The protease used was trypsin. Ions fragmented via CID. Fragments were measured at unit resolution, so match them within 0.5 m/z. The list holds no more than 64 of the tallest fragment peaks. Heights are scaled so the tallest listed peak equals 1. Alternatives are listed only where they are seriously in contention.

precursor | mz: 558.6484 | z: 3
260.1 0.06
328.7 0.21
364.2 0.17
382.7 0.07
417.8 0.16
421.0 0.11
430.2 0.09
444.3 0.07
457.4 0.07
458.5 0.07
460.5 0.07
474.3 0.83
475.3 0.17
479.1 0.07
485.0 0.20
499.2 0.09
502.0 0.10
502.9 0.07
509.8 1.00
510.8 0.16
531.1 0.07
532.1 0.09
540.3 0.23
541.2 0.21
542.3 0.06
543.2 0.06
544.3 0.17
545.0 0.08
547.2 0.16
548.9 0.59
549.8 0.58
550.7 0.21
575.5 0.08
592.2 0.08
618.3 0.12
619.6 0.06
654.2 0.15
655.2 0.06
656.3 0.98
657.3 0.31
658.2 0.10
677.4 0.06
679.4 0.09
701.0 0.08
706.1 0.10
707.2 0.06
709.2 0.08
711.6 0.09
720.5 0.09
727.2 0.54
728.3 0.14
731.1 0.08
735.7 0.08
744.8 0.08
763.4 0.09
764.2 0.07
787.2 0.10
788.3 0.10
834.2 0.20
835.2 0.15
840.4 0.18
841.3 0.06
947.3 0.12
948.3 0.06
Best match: YAMLGAVGAIAPEILGK
Confidence in the match: 0.90
Other possibilities: FAM(+15.99)LGAVGAIAPEILGK (confidence 0.10)
More than one peptide fits the precursor and some of the fragments.
PTMs: none | Molecular formula: C77H128N18O21S | Calculated monoisotopic mass: 1672.9222 Da | Share of listed intensity explained: 52% | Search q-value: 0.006 | Observed mass: 1672.923 Da | Order not fixed by the main ion series: Y1-A2, M3-L4, G5-V7, G8-A9, P12-E13, G16-K17
Matched peaks (first sequence):
  430.2 y4
  656.3 y6
  328.7 y6++
  727.2 y7
  364.2 y7++
  840.4 y8
  485.0 y10++
  720.5 y15++
  479.1 b4
  706.1 b7
  834.2 b9
  417.8 b9++
  947.3 b10
  474.3 b10++
  509.8 b11++
  679.4 b14++
  735.7 b15++
  657.3 y6 iso1
  728.3 y7 iso1
  841.3 y8 iso1
  948.3 b10 iso1